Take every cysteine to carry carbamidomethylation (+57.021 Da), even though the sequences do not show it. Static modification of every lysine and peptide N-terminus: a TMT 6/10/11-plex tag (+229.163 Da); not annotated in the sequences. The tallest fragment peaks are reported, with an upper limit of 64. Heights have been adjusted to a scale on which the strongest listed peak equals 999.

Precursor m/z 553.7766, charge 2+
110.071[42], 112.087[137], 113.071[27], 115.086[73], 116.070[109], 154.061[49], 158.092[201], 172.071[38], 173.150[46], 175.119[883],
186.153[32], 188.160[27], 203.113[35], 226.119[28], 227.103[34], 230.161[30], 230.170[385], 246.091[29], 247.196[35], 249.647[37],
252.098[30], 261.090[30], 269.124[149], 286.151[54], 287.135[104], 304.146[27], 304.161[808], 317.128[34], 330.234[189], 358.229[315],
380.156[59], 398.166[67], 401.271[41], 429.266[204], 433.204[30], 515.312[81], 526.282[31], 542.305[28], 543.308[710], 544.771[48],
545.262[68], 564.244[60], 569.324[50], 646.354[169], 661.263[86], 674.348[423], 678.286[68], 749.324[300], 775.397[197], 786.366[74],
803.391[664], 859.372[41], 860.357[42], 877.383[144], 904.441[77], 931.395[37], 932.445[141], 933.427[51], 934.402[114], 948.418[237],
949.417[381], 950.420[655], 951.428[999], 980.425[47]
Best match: QANMEER
Conf.: 0.99
Modified residues: only the fixed ones | Monoisotopic mass: 1105.5389 Da | Cleavages seen: 6 of 6 | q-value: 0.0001 | Protein: Gelsolin (Gsn, P13020) | Stretches of unproven order: none
Peaks accounted for:
imm. R-NH3	112.087
y1-NH3	158.092
y1	175.119
cleaved tag	230.170
internal NM	246.091
internal ME	261.090
y2-H2O	286.151
y2-NH3	287.135
y2	304.161
internal ANM	317.128
a1	330.234
b1	358.229
a2	401.271
b2	429.266
y3	433.204
a3	515.312
b3-NH3	526.282
b3	543.308
parent-H2O²⁺	544.771
parent-NH3²⁺	545.262
y4	564.244
a4	646.354
y5-NH3	661.263
b4	674.348
y5	678.286
y6	749.324
a5	775.397
b5-NH3	786.366
b5	803.391

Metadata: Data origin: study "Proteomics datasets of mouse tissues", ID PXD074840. This sample is of Mus musculus origin. Enzyme used for proteolysis: trypsin. Data were collected with HCD fragmentation on Orbitrap Exploris 240.